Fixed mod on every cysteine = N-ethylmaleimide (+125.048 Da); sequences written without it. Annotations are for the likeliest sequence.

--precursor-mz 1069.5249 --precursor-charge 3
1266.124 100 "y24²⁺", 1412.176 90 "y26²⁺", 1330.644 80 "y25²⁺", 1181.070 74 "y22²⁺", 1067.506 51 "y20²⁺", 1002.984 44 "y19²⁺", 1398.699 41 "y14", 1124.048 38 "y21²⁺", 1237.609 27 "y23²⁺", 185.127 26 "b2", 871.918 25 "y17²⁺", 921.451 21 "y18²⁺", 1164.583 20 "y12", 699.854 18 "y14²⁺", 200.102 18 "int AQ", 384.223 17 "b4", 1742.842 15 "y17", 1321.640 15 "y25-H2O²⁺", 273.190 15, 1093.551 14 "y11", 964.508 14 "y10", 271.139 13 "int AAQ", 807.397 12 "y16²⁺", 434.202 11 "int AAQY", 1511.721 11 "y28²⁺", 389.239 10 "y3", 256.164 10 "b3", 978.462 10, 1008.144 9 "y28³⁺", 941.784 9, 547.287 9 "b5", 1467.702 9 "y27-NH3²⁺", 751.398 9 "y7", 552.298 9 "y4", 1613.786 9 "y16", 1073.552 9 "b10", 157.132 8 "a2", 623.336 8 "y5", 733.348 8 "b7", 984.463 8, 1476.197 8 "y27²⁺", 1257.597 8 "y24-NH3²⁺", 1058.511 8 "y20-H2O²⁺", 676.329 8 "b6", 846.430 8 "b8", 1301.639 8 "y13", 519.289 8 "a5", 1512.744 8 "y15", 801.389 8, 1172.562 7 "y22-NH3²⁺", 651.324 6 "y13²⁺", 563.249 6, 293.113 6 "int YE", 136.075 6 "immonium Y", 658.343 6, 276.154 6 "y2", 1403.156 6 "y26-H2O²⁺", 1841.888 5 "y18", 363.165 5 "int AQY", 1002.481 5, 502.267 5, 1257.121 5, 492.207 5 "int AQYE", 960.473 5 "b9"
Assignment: IAAQYEGLNLEYVETNPHAEGGVGAAYIEK [0.50] or IAAQYEGLNLEYVETNPHAEGGVGAAYLEK [0.50]
Observed mass: 3205.553 Da

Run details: Species in the dataset: Yarrowia lipolytica and Rhodotorula toruloides. The sample: strain: IFO0880; material: cells; method: label-free data-dependent acquisition, Orbitrap Fusion Lumos. Proteins were subjected to digestion with trypsin. Fragmented by HCD.